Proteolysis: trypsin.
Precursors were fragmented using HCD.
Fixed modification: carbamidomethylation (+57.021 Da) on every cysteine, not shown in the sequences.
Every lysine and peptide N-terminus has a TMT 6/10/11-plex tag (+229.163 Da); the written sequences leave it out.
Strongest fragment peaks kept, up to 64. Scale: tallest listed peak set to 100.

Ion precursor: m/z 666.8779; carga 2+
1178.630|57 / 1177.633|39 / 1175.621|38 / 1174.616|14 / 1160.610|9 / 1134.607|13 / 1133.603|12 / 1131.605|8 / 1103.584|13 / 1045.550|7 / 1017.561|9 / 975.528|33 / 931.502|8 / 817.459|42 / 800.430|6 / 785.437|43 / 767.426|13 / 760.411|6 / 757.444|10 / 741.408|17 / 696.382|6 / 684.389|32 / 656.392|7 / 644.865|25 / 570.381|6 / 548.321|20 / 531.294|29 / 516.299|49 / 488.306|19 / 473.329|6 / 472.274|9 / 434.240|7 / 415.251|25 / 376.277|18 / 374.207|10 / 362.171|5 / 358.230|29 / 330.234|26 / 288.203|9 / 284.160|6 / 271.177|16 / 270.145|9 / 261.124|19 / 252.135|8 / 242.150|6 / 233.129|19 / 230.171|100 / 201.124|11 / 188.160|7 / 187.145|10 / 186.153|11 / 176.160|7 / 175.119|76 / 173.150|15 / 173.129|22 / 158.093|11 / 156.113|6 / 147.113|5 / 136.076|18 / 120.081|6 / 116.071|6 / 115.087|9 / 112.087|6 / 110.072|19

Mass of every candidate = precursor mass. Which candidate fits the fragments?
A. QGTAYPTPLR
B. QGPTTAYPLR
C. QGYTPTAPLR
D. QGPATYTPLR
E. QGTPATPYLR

Candidate E, QGTPATPYLR.

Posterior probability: 0.99
Peak assignments: y1 = 175.119, y2 = 288.203, y4 = 548.321, y7 = 817.459, y9 = 975.528, b1 = 358.230, b2 = 415.251, b3 = 516.299, b5 = 684.389, b6 = 785.437, b8 = 1045.550, y1-NH3 = 158.093, y2-NH3 = 271.177, y3-NH3 = 434.240, y4-NH3 = 531.294, y7-NH3 = 800.430, b6-H2O = 767.426, a1 = 330.234, a3 = 488.306, a5 = 656.392, a6 = 757.444, a8 = 1017.561, int PY-CO = 233.129, int TPA-H2O = 252.135, int PY = 261.124, int TPA = 270.145, int TPY = 362.171, int PYL = 374.207, immonium R-NH3 = 112.087, immonium Y = 136.076, cleaved tag = 230.171